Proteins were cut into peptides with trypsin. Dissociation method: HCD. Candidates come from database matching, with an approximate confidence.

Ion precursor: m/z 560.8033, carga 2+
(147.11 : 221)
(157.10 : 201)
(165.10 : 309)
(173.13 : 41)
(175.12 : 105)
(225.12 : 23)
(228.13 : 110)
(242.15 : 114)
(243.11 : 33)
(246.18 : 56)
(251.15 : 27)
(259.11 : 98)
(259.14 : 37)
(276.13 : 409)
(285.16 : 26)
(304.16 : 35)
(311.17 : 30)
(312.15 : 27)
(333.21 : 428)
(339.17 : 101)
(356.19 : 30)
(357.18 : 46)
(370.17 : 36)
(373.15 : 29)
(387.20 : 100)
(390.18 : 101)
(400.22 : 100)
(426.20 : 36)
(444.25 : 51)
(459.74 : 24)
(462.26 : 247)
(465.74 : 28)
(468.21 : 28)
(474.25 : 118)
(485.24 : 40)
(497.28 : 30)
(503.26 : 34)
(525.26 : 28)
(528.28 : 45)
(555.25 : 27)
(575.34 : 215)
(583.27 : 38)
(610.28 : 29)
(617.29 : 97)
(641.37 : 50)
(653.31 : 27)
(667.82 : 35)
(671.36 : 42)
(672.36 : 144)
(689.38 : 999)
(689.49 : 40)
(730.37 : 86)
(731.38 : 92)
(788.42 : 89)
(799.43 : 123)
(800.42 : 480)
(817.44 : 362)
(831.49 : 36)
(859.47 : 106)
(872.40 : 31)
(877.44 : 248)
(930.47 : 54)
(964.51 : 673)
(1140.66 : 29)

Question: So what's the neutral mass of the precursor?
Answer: The expression (m/z − 1.00728) × 2 evaluates to 1119.592 Da.

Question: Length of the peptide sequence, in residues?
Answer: 10 residues long.

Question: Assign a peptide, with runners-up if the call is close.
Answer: GVFQNLESVK
ID confidence: 99%

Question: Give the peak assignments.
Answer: y1 +K at 147.11, y2 +V at 246.18, y3 +S at 333.21, y4 +E at 462.26, y5 +L at 575.34, y6 +N at 689.38, y7 +Q at 817.44, y8 +F at 964.51, b2 +GV at 157.10, b3 +F at 304.16, y4-H2O at 444.25, y6-H2O at 671.36, y6-NH3 at 672.36, y7-H2O at 799.43, y7-NH3 at 800.42, y7-H2O^2+ at 400.22, y8-NH3^2+ at 474.25, NL internal at 228.13, QN internal at 243.11, FQ internal at 276.13, NLE-H2O internal at 339.17, QNL internal at 356.19, NLE internal at 357.18, FQN internal at 390.18, FQNL internal at 503.26

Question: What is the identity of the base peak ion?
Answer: m/z 689.38 is y6: the last 6 residues (NLESVK), charge 1+.

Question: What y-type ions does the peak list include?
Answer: y1, y2, y3, y4, y5, y6, y7 and y8.

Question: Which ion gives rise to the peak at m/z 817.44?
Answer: Peak at m/z 817.44, assigned y7: the last 7 residues (QNLESVK), charge 1+.

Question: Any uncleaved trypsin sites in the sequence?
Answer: It has none.